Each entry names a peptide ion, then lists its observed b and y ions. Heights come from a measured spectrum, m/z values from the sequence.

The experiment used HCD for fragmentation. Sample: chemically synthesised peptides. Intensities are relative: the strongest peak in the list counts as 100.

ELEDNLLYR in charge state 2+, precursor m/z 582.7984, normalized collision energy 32
175.119 / 45.0 "y1"; 243.134 / 29.0 "b2"; 338.182 / 60.0 "y2"; 451.266 / 46.0 "y3"
564.350 / 37.0 "y4"; 678.393 / 39.0 "y5"; 793.420 / 100.0 "y6"; 922.463 / 77.0 "y7"

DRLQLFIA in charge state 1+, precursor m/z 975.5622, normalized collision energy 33
272.135 / 14.0 "b2"; 385.219 / 17.0 "b3"; 513.278 / 12.0 "b4"; 626.362 / 12.0 "b5"
773.430 / 17.0 "b6"; 860.535 / 100.0 "y7"; 886.515 / 19.0 "b7"

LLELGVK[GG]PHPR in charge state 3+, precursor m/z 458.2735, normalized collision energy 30
175.119 / 17.0 "y1"; 227.175 / 27.0 "b2"; 272.172 / 25.0 "y2"; 356.218 / 9.0 "b3"
374.714 / 18.0 "y5++"; 409.231 / 6.0 "y3"; 424.248 / 9.0 "y6++"; 452.759 / 34.0 "y7++"
506.283 / 100.0 "y4"; 509.301 / 41.0 "y8++"; 573.823 / 24.0 "y9++"; 630.365 / 8.0 "y10++"
748.421 / 31.0 "y5"; 847.490 / 3.0 "y6"; 904.511 / 28.0 "y7"; 1017.595 / 4.0 "y8"

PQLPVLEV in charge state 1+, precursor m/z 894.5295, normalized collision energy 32
226.119 / 100.0 "b2"; 247.129 / 4.0 "y2"; 339.203 / 88.0 "b3"; 360.213 / 18.0 "y3"
436.255 / 11.0 "b4"; 459.281 / 2.0 "y4"; 535.324 / 28.0 "b5"; 556.334 / 78.0 "y5"
648.408 / 19.0 "b6"; 669.418 / 18.0 "y6"; 777.451 / 13.0 "b7"

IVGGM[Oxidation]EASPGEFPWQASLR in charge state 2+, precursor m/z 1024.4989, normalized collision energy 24
175.119 / 8.0 "y1"; 288.203 / 4.0 "y2"; 375.235 / 13.0 "y3"; 446.272 / 12.0 "y4"
474.238 / 5.0 "b5"; 574.331 / 6.0 "y5"; 603.281 / 8.0 "b6"; 674.318 / 21.0 "b7"
761.350 / 32.0 "b8"; 857.463 / 47.0 "y7"; 915.424 / 3.0 "b10"; 918.423 / 17.0 "y17++"
967.957 / 5.0 "y18++"; 1004.531 / 24.0 "y8"; 1044.467 / 13.0 "b11"; 1190.595 / 4.0 "y10"
1191.535 / 21.0 "b12"; 1287.648 / 100.0 "y11"; 1374.680 / 34.0 "y12"; 1445.717 / 13.0 "y13"
1474.667 / 3.0 "b14"; 1574.760 / 6.0 "y14"; 1602.726 / 5.0 "b15"; 1835.838 / 3.0 "y17"

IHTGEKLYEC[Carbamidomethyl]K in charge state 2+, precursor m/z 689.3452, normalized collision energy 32
147.113 / 7.0 "y1"; 251.150 / 100.0 "b2"; 307.143 / 39.0 "y2"; 352.198 / 14.0 "b3"
436.186 / 8.0 "y3"; 538.262 / 4.0 "b5"; 564.274 / 7.0 "y9++"; 599.249 / 17.0 "y4"
616.292 / 3.0 "b10++"; 632.803 / 54.0 "y10++"; 666.357 / 4.0 "b6"; 712.333 / 12.0 "y5"
779.441 / 3.0 "b7"; 840.428 / 9.0 "y6"; 942.504 / 3.0 "b8"; 969.471 / 3.0 "y7"
1026.492 / 25.0 "y8"; 1071.547 / 8.0 "b9"; 1127.540 / 68.0 "y9"; 1231.578 / 2.0 "b10"
1264.599 / 1.0 "y10"